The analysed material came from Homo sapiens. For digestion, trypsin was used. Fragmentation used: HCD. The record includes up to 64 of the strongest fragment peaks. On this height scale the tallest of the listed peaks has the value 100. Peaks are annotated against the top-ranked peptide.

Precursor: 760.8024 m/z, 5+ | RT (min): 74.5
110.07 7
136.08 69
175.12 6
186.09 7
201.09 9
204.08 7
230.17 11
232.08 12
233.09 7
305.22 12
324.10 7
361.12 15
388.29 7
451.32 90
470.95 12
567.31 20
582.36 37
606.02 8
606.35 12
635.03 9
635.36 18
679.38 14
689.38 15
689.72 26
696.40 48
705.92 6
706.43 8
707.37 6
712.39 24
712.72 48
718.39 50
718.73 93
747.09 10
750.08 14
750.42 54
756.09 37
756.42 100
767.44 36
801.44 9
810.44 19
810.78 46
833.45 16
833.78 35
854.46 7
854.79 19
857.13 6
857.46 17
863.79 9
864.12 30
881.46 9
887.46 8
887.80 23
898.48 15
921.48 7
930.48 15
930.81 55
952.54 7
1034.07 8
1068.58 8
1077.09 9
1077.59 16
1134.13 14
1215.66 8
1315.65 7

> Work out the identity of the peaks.
y1 +K[TMTpro]: 451.32
y2 +M: 582.36
y3 +N: 696.40
y4 +A: 767.44
y5 +M: 898.48
b2 +[TMTpro]-FD: 567.31
b7 2+: 705.92
b7 3+: 470.95
b11 3+: 606.02
b12 3+ +S: 635.03
b13 3+ +Y: 689.38
b14 2+ +S: 1077.09
b14 3+: 718.39
b15 3+ +L: 756.09
b16 3+ +Y: 810.44
b17 3+ +C[Carbamidomethyl]: 863.79
b18 3+ +A: 887.46
b19 3+ +E: 930.48
y3-NH3: 679.38
y4-NH3: 750.42
y5-NH3: 881.46
internal-AN: 186.09
internal-AE: 201.09
internal-C[Carbamidomethyl]A-CO: 204.08
internal-C[Carbamidomethyl]A: 232.08
internal-YC[Carbamidomethyl]: 324.10
internal-C[Carbamidomethyl]AE: 361.12
immonium Y: 136.08
intact tag: 305.22
b11 3+ isotope: 606.35
b12 3+ isotope: 635.36
b13 3+ isotope: 689.72
b7 2+ isotope: 706.43
b14 3+ isotope: 718.73
b16 3+ isotope: 810.78
b18 3+ isotope: 887.80
b14 2+ isotope: 1077.59

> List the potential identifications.
[TMTpro]-FDGRPTK[TMTpro]PPPNSYSLYC[Carbamidomethyl]AELMANMK[TMTpro], 99%